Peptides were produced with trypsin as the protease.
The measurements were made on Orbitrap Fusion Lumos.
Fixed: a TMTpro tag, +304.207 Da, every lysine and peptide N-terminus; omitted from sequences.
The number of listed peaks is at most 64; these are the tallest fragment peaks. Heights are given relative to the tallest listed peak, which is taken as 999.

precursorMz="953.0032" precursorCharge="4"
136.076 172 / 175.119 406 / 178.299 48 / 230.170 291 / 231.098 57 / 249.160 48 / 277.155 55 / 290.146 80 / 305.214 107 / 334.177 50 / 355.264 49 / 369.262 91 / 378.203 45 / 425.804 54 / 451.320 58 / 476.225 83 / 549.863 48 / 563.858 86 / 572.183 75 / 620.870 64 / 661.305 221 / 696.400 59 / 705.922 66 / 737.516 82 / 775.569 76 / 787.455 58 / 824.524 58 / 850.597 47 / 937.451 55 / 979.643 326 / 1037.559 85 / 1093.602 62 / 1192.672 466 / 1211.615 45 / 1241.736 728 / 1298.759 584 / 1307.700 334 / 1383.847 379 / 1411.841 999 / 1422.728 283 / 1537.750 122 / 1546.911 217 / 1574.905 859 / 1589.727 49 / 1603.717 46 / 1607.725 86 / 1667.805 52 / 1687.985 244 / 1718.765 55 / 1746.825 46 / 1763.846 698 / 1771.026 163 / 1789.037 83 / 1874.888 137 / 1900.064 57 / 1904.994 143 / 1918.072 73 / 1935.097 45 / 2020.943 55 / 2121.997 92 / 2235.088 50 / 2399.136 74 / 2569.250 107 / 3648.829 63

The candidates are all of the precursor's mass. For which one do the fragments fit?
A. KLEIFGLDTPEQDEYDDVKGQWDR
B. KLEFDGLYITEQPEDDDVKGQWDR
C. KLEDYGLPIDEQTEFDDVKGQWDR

Chosen: B (KLEFDGLYITEQPEDDDVKGQWDR).

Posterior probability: 0.99
Fragment annotation: immonium Y at 136.076, y1 at 175.119, int TE at 231.098, int LY-CO at 249.160, int LY at 277.155, y2 at 290.146, tag ion at 305.214, int GLY at 334.177, b1^2 at 369.262, int YIT at 378.203, b2^2 at 425.804, y3 at 476.225, b4^2 at 563.858, int PEDDD at 572.183, y5 at 661.305, b1 at 737.516, b2 at 850.597, y13-H2O^2 at 937.451, b3 at 979.643, y6 at 1093.602, y7 at 1192.672, b5 at 1241.736, b6 at 1298.759, y8 at 1307.700, a7 at 1383.847, b7 at 1411.841, y9 at 1422.728, y10 at 1537.750, a8 at 1546.911, b8 at 1574.905, b9 at 1687.985, y12-NH3 at 1746.825, y12 at 1763.846, b10-H2O at 1771.026, b10 at 1789.037, y13-NH3 at 1874.888, b11-H2O at 1900.064, precursor^2 at 1904.994, b11 at 1918.072, y14 at 2020.943, y15 at 2121.997, y16 at 2235.088